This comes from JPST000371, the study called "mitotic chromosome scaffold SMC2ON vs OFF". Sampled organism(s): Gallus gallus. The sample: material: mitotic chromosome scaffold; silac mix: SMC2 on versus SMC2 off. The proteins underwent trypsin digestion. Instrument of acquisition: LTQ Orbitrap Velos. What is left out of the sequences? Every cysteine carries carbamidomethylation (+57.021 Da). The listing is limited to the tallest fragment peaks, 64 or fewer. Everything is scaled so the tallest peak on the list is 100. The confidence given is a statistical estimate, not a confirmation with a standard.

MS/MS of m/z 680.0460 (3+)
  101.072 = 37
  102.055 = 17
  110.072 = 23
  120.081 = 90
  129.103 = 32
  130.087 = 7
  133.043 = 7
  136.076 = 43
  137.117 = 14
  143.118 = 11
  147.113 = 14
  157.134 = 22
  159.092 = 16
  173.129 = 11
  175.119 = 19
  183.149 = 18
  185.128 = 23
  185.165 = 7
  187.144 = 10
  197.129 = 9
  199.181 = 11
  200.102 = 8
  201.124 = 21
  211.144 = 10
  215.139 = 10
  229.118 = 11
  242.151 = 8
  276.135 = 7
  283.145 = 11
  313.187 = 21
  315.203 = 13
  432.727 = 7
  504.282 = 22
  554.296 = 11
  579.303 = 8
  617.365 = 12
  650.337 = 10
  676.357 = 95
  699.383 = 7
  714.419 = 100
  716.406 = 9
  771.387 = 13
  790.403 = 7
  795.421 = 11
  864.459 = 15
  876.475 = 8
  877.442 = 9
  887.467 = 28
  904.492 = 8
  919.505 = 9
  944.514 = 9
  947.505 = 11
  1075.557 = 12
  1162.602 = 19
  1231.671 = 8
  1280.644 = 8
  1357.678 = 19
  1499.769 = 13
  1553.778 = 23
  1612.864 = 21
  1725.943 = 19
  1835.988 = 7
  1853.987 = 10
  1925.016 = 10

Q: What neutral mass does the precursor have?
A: 2037.116 Da. Working: subtract the proton mass 1.00728 from the m/z, then multiply by 3.

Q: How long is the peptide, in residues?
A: Length: 18 residues.

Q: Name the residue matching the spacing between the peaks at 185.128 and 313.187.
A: The gap equals 128.059 and corresponds to glutamine (Q), which has a residue mass of 128.059.

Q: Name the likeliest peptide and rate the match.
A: {"LAQLLLSHSQASIPAWFR": 0.99}

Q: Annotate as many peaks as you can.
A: {"y1": 175.12, "y4": 579.30, "y5": 676.36, "y7": 876.48, "y8": 947.51, "y9": 1075.56, "y10": 1162.60, "y11²⁺": 650.34, "y13": 1499.77, "y14": 1612.86, "y15": 1725.94, "y16": 1853.99, "y17": 1925.02, "b2": 185.13, "b3": 313.19, "y16-H2O": 1835.99, "b12-H2O": 1231.67, "a2": 157.13, "LS-CO internal": 173.13, "IP-CO internal": 183.15, "AQ internal": 200.10, "LS internal": 201.12, "IP internal": 211.14, "QL internal": 242.15, "imm(Q)": 101.07, "imm(H)": 110.07, "imm(F)": 120.08, "imm(W)": 159.09}

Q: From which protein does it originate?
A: URB2 ribosome biosis homolog (URB2, A0A8V0Y6N4), residues 396 to 413.